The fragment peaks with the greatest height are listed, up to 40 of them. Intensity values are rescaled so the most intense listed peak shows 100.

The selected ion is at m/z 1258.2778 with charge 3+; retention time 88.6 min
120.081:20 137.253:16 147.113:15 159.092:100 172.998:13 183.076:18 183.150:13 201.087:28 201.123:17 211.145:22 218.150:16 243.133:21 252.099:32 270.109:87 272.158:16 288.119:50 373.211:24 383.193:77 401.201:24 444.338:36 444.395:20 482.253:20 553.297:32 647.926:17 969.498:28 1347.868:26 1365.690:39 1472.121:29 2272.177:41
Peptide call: EASLIQASADNDC(+57.02)KIELWDFTPLWESTVATYAK 90%
Modifications: carbamidomethylation on C13
Precursor error: +3.6 ppm
Share of listed intensity explained: 72%
Cleavages seen: 9 of 32
Source protein: Ig-like domain-containing protein (HMPREF9195_01375, A0AA87TGB8)
Position in protein: 1196-1228
Precursor neutral mass: 3771.812 Da
Fragment ions:
120.081 20 F immonium
137.253 16 unknown
147.113 15 y(1)
159.092 100 W immonium
172.998 13 unknown
183.076 18 b(2)-18
183.150 13 internal-PL-28
201.087 28 b(2)
201.123 17 y(2)-17
211.145 22 internal-PL
218.150 16 y(2)
243.133 21 internal-IE
252.099 32 unknown
270.109 87 b(3)-18
272.158 16 internal-ASL
288.119 50 b(3)
373.211 24 unknown
383.193 77 b(4)-18
401.201 24 b(4)
444.338 36 unknown
444.395 20 unknown
482.253 20 y(4)
553.297 32 y(5)
647.926 17 unknown
969.498 28 y(9)
1347.868 26 unknown
1365.690 39 y(12)
1472.121 29 unknown
2272.177 41 unknown

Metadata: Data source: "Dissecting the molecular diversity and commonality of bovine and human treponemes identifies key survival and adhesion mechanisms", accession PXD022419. The sample: material: cell pellet. Digestion of the proteins employed trypsin. Instrument = Q Exactive.